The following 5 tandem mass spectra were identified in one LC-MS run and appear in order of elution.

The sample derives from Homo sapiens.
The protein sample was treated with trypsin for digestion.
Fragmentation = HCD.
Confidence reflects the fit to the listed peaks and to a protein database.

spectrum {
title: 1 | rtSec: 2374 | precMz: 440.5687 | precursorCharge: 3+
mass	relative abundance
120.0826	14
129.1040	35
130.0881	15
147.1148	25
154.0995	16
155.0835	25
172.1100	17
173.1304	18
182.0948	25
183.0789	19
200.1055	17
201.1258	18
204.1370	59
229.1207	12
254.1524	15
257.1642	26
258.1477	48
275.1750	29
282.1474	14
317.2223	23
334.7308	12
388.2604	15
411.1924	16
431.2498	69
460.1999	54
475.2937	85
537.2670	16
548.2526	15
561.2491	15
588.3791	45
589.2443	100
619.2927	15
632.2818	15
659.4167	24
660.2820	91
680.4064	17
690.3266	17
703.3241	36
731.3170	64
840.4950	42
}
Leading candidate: [Acetyl]-RFDEAALSIQK - probable
PTMs: acetylation on the N-terminus; Chemical formula: C58H94N16O19; Mass error: -2.9 ppm; Cleavages seen: 6 of 10; Organism: Homo sapiens
Peaks accounted for: 475.2937 is y4 | 258.1477 is y2-NH3 | 588.3791 is y5 | 129.1040 is y1-H2O | 275.1750 is y2 | 257.1642 is y2-H2O | 147.1148 is y1 | 659.4167 is y6 | 388.2604 is y3 | 130.0881 is y1-NH3 | 120.0826 is imm(F)

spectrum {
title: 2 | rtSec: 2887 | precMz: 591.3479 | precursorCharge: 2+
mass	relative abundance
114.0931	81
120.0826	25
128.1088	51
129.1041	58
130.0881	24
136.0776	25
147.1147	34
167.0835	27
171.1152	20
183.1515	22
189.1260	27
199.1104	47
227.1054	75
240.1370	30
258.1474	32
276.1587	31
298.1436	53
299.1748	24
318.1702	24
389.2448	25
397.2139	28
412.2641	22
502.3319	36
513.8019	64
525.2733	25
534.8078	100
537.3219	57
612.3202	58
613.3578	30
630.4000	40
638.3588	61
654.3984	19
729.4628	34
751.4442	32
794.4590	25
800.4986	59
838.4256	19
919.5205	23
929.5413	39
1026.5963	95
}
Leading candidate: [Acetyl]-LPEAVQLIEK - secure
PTMs: acetylation on the N-terminus; Chemical formula: C54H92N12O17; Mass error: +9.2 ppm; Cleavages seen: 8 of 9; Organism: Homo sapiens
Peaks accounted for: 1026.5963 is y9 | 513.8019 is y9++ | 638.3588 is internal PEAVQL | 800.4986 is y7 | 129.1041 is y1-H2O | 298.1436 is internal PEA | 128.1088 is a1 | 929.5413 is y8 | 502.3319 is y4 | 729.4628 is y6 | 147.1147 is y1 | 258.1474 is y2-H2O | 276.1587 is y2 | 613.3578 is y5-NH3 | 397.2139 is internal PEAV | 389.2448 is y3 | 525.2733 is internal PEAVQ | 299.1748 is internal AVQ | 130.0881 is y1-NH3 | 412.2641 is internal AVQL

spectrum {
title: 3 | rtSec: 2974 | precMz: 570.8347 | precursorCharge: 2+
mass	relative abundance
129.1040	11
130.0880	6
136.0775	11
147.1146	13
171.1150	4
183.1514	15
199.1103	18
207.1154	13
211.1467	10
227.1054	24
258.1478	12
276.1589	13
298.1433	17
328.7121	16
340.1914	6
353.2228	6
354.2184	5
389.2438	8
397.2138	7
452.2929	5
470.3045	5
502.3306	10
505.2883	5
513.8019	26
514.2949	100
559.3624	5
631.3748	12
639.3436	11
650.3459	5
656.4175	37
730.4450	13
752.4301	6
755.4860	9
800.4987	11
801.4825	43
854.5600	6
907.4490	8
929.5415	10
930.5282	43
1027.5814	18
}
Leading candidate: LPEAVQ[Deamidated]LIEK - secure
PTMs: deamidation on Q6; Chemical formula: C52H89N11O17; Mass error: +9.7 ppm; Cleavages seen: 9 of 9; Organism: Homo sapiens
Peaks accounted for: 514.2949 is y9++ | 801.4825 is y7 | 930.5282 is y8 | 227.1054 is internal PE | 199.1103 is internal PE-CO | 1027.5814 is y9 | 298.1433 is internal PEA | 183.1514 is a2 | 730.4450 is y6 | 147.1146 is y1 | 276.1589 is y2 | 258.1478 is y2-H2O | 631.3748 is y5 | 639.3436 is b6 | 129.1040 is y1-H2O | 502.3306 is y4 | 211.1467 is b2 | 389.2438 is y3 | 397.2138 is internal PEAV | 340.1914 is b3 | 130.0880 is y1-NH3 | 752.4301 is b7 | 505.2883 is y9-H2O++ | 171.1150 is internal AV

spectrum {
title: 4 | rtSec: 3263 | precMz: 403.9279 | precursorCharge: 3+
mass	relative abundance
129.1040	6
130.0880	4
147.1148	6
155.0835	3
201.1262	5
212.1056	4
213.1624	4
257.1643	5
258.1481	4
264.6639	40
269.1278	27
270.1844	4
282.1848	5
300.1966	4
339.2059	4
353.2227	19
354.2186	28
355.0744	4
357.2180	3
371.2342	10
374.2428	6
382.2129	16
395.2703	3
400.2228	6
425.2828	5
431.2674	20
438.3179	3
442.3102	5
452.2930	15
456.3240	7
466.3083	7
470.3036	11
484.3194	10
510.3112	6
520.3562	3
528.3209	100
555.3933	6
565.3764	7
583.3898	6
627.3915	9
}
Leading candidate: LGLSLVVPGGGIK - probable
PTMs: none; Chemical formula: C56H100N14O15; Mass error: +10.4 ppm; Cleavages seen: 7 of 12
Peaks accounted for: 528.3209 is y6 | 264.6639 is y6++ | 269.1278 is internal PGGG | 431.2674 is y5 | 353.2227 is b4-H2O | 382.2129 is internal PGGGI | 484.3194 is b5 | 371.2342 is b4 | 627.3915 is y7 | 456.3240 is a5 | 466.3083 is b5-H2O | 565.3764 is b6-H2O | 147.1148 is y1 | 583.3898 is b6 | 129.1040 is y1-H2O | 555.3933 is a6 | 374.2428 is y4 | 201.1262 is internal LS | 258.1481 is internal GLS | 212.1056 is internal PGG | 130.0880 is y1-NH3 | 213.1624 is internal LV | 300.1966 is y3-NH3 | 357.2180 is y4-NH3 | 155.0835 is internal PG

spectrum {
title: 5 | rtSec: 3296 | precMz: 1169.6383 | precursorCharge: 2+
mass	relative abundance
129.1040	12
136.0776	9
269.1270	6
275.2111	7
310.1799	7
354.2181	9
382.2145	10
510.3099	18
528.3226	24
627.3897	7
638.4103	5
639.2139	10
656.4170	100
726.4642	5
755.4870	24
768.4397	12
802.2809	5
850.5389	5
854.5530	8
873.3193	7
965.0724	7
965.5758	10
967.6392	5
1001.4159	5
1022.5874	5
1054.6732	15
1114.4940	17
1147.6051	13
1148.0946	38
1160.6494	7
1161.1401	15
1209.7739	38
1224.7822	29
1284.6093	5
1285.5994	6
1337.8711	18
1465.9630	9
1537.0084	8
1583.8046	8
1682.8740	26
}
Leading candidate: YMDNDYAKLGLSLVVPGGGIKK - secure
PTMs: none; Chemical formula: C106H172N26O31S; Mass error: +9.3 ppm; Cleavages seen: 13 of 21; Organism: Homo sapiens
Peaks accounted for: 656.4170 is y7 | 1224.7822 is y13 | 1682.8740 is b15 | 755.4870 is y8 | 510.3099 is internal PGGGIK | 1337.8711 is y14 | 1114.4940 is b9 | 1054.6732 is y11 | 129.1040 is y1-H2O | 382.2145 is internal PGGGI | 965.5758 is y19++ isotope | 639.2139 is b5 | 1465.9630 is y15 | 136.0776 is imm(Y) | 854.5530 is y9 | 1583.8046 is b14 | 1537.0084 is y16 | 275.2111 is y2 | 965.0724 is y19++ | 873.3193 is b7 | 269.1270 is internal PGGG | 1001.4159 is b8 | 850.5389 is y17++ | 1284.6093 is b11 | 967.6392 is y10 | 802.2809 is b6 | 1022.5874 is y20++